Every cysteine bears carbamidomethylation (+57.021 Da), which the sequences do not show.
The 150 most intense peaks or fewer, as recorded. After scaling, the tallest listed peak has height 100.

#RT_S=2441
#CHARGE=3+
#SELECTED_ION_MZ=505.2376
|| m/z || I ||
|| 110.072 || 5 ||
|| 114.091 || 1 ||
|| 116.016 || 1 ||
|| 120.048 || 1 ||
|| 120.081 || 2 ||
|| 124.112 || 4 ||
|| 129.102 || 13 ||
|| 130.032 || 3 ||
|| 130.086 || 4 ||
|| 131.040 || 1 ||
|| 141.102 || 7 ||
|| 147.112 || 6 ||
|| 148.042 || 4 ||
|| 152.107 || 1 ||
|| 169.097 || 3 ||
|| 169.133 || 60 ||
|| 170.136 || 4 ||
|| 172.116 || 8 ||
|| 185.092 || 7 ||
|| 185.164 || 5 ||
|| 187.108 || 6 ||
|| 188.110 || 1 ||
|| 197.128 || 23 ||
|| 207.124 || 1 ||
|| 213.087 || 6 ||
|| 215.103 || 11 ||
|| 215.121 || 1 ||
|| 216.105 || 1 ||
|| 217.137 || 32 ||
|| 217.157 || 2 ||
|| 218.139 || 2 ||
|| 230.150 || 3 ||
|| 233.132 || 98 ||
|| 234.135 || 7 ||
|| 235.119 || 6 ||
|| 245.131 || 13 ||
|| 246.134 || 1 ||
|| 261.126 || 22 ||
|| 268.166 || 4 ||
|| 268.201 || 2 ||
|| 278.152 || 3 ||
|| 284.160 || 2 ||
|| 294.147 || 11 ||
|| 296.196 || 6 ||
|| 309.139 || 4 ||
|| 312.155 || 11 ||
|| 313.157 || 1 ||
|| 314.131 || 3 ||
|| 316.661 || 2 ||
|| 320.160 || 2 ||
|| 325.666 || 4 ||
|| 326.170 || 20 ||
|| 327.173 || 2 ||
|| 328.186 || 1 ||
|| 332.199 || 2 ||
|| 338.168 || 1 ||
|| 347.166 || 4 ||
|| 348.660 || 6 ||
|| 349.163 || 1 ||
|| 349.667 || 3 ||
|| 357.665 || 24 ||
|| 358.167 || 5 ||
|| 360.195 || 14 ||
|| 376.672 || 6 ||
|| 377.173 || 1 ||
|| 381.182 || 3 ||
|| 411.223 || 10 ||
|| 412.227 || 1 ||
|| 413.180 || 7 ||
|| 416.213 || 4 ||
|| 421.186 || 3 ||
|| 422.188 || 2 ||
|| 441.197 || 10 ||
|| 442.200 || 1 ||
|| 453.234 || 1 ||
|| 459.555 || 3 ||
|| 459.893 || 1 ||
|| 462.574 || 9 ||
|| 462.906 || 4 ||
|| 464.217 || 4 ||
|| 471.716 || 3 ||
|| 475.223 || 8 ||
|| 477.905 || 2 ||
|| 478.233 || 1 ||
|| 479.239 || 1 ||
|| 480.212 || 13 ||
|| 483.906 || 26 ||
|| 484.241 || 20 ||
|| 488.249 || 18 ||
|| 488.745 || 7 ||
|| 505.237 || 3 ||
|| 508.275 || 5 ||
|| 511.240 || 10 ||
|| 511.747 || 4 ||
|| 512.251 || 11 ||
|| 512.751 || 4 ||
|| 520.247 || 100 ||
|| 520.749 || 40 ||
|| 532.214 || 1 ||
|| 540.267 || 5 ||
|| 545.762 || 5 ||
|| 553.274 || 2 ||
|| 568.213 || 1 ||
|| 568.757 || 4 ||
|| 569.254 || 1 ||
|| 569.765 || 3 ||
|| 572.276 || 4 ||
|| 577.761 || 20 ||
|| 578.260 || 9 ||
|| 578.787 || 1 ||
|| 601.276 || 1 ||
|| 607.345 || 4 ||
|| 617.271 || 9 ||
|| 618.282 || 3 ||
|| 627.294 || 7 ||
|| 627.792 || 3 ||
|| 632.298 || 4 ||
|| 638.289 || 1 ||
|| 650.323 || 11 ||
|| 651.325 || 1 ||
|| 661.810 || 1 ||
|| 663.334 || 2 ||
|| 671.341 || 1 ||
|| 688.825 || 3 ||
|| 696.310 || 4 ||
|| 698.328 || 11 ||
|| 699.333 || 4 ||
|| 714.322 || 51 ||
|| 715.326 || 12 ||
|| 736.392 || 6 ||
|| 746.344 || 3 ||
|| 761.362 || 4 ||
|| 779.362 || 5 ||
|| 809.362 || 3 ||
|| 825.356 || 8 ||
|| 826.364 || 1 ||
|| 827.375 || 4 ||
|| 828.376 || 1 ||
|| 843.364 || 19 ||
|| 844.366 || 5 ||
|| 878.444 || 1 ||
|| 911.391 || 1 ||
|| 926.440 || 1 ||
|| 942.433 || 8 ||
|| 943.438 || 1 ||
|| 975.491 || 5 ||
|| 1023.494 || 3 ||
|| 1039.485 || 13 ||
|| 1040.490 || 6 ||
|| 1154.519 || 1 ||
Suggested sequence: M(+15.99)IVDPVEPHGEM(+15.99)K
Chance of being right: 99%
Lower-ranked matches: none in contention
Modified residues: oxidation on M1 and oxidation on M12 | Molecular formula: C64H104N16O22S2 | Calculated monoisotopic mass: 1512.6953 Da | Precursor mass error: -2.8 ppm | Bond coverage: 10 of 12 | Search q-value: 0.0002 | Organism: Homo sapiens | Measured neutral mass: 1512.691 Da | Order not fixed by the main ion series: M1-I2, G10-E11
Identified fragments: y1 147.112; y2 294.147; y4 480.212; y5 617.271; y5 2+ 309.139; y6 714.322; y6 2+ 357.665; y7 843.364; y8 942.433; y8 2+ 471.716; y9 1039.485; y9 2+ 520.247; y10 1154.519; y10 2+ 577.761; y11 2+ 627.294; b2 261.126; b3 360.195; b4 475.223; b5 572.276; b6 671.341; y1-H2O 129.102; y1-NH3 130.086; y2-CH4SO 230.150; y4-CH4SO 416.213; y5-CH4SO 553.274; y6-CH4SO 650.323; y6-H2O 696.310; y6-CH4SO 2+ 325.666; y6-H2O 2+ 348.660; y7-CH4SO 779.362; y7-H2O 825.356; y7-H2O 2+ 413.180; y9-CH4SO 975.491; y9-CH4SO 2+ 488.249; y9-H2O 2+ 511.240; y10-CH4SO 2+ 545.762; y10-H2O 2+ 568.757; b2-CH4SO 197.128; b3-CH4SO 296.196; b4-CH4SO 411.223; b5-CH4SO 508.275; b6-CH4SO 607.345; b7-CH4SO 736.392; a1 120.048; a2 233.132; a3 332.199; p-CH4SO 3+ 483.906; p 3+ 505.237; internal DP-CO 185.092; internal VD-CO 187.108; internal PH-CO 207.124; internal DP 213.087; internal VD 215.103; internal PH 235.119; internal VDP 312.155; internal PVE 326.170; internal IVD 328.186; internal DPVE 441.197; Imm-H 110.072; internal VD-CO isotope 188.110; internal VD isotope 216.105; a2 isotope 234.135; internal VDP isotope 313.157; internal PVE isotope 327.173; y6-H2O 2+ isotope 349.163; y6 2+ isotope 358.167; b4-CH4SO isotope 412.227; internal DPVE isotope 442.200; p-CH4SO 3+ isotope 484.241; y9-H2O 2+ isotope 511.747; y9 2+ isotope 520.749; y10-H2O 2+ isotope 569.254; y10 2+ isotope 578.260; y11 2+ isotope 627.792; y6-CH4SO isotope 651.325; y6 isotope 715.326; y7-H2O isotope 826.364; y7 isotope 844.366; y8 isotope 943.438; y9 isotope 1040.490

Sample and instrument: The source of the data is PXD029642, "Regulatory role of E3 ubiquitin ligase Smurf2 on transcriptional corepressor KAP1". The sample was prepared from Homo sapiens. Recorded for this sample: strain: HEK293T; material: cells; genotype: FLAG-KAP1 overexpression. Cleavage enzyme: trypsin. Spectra from Q Exactive, fragmentation method HCD.